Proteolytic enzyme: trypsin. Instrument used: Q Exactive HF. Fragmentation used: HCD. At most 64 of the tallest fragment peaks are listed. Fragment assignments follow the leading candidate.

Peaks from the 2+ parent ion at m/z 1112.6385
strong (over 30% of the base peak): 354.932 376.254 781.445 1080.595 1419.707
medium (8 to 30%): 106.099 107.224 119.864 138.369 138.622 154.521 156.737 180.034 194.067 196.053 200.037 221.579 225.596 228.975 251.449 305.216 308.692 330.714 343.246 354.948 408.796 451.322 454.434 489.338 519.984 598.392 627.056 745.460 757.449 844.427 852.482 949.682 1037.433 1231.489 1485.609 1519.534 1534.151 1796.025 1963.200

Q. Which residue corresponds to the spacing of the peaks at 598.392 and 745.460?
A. Spacing 147.068 -> phenylalanine (F), residue mass 147.068.

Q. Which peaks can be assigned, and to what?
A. y(1) at 451.322, y(2) at 598.392, y(3) at 745.460, b(1) at 376.254, b(2) at 489.338, b(4) at 781.445, b(5) at 852.482, b(7) at 1080.595, cleaved tag at 305.216

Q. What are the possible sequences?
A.
#1 [+304.2071]-ALYEALDLQSAFFK[+304.2071] - very high, 99%

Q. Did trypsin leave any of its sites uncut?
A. Zero.

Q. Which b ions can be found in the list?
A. b1, b2, b4, b5 and b7.